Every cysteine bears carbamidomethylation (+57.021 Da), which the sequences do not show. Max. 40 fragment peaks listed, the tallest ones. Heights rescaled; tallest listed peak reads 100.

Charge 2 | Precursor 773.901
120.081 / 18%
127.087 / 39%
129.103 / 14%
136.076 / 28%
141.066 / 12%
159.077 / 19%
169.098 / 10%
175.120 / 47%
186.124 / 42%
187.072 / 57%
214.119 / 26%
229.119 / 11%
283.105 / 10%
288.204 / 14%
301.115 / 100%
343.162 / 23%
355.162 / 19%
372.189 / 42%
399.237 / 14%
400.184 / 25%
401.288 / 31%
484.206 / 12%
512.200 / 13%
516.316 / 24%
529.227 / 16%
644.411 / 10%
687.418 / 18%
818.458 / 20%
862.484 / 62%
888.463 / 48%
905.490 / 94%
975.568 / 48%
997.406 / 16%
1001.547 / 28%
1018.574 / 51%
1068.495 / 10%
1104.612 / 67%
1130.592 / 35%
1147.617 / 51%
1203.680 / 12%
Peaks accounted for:
159.08  a2
175.12  y1
186.12  internal-NV-28
187.07  b2
214.12  internal-NV
229.12  internal-VE
283.11  b3-18
288.20  y2
301.12  b3
343.16  internal-ENV
372.19  a4
400.18  b4
401.29  y3
512.20  b5-17
516.32  y4
529.23  b5
687.42  y5
818.46  y6
888.46  y7-17
905.49  y7
1001.55  y8-17
1018.57  y8
1130.59  y9-17
1147.62  y9
Interpretation: GENVELSMK(carb)DLIR (prob. 45%); or GENVEISMK(carb)DLIR (prob. 45%)
Mass alone cannot separate the I and L versions.

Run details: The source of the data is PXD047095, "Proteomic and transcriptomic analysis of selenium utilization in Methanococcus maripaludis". In terms of species, the sample is from Methanococcus maripaludis. The study asks which genes and proteins of the methanogenic archaeon Methanococcus maripaludis respond to selenium supply. Five replicate cultures grown with selenite (culture 0) were serially passaged eight times in selenium-free medium (cultures 1 to 8), and the proteome and transcriptome of selenium-adequate and selenium-depleted cells were compared. Selenium sources and putative transporter mutants were further tested with a reporter strain. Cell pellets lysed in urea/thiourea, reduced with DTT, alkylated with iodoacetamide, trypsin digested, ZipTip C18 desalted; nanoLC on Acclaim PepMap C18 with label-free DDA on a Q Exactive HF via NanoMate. The digestion used trypsin. The technique used to fragment the peptides was HCD.